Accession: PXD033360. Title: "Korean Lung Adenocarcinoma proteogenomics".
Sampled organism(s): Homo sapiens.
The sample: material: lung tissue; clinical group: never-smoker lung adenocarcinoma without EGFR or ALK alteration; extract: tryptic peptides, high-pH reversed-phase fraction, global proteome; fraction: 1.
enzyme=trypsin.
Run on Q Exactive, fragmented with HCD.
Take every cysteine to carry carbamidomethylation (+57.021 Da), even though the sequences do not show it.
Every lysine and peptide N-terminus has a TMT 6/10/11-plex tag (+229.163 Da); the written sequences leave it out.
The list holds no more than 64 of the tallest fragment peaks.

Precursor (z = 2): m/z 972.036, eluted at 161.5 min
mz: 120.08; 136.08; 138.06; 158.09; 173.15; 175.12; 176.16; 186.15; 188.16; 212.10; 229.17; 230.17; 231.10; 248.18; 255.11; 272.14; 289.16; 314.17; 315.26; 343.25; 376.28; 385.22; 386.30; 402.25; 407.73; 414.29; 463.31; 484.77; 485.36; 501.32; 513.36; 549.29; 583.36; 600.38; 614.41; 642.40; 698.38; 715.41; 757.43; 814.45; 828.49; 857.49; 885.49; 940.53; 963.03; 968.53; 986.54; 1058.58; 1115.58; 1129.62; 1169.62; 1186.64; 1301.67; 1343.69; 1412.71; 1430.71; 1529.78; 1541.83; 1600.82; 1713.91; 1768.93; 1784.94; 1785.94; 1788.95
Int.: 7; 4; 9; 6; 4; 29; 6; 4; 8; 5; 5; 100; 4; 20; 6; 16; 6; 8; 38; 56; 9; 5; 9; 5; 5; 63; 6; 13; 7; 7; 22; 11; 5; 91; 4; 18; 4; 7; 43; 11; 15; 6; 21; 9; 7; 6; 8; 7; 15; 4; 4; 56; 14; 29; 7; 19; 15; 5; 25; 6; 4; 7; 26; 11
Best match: LAVEDGATEIDVVINR
Confidence in the match: secure
Next best: -
Molecular formula: C81[13C]4H144N21[15N]O29 | Share of listed intensity explained: 82% | Bonds covered: 15 of 15 | Source protein: Deoxyribose-phosphate aldolase (DERA, Q9Y315) | Residues: 145-160 | Taxon: Homo sapiens | Precursor neutral mass: 1942.057 Da | Residues whose order the peaks leave open: none
Fragment ions: y1-NH3 (158.09), y1 (175.12), intact tag (230.17), internal TE (231.10), y2-NH3 (272.14), y2 (289.16), internal DVV (314.17), a1 (315.26), b1 (343.25), y3-NH3 (385.22), a2 (386.30), y3 (402.25), b2 (414.29), a3 (485.36), y4 (501.32), b3 (513.36), y5-NH3 (583.36), y5 (600.38), a4 (614.41), b4 (642.40), y6-NH3 (698.38), y6 (715.41), b5 (757.43), b6 (814.45), y7 (828.49), a7 (857.49), b7 (885.49), parent-H2O^2 (963.03), b8-H2O (968.53), b8 (986.54), y9 (1058.58), b9 (1115.58), y10 (1129.62), y11-NH3 (1169.62), y11 (1186.64), y12 (1301.67), b11 (1343.69), y13-H2O (1412.71), y13 (1430.71), y14 (1529.78), b13 (1541.83), y15 (1600.82)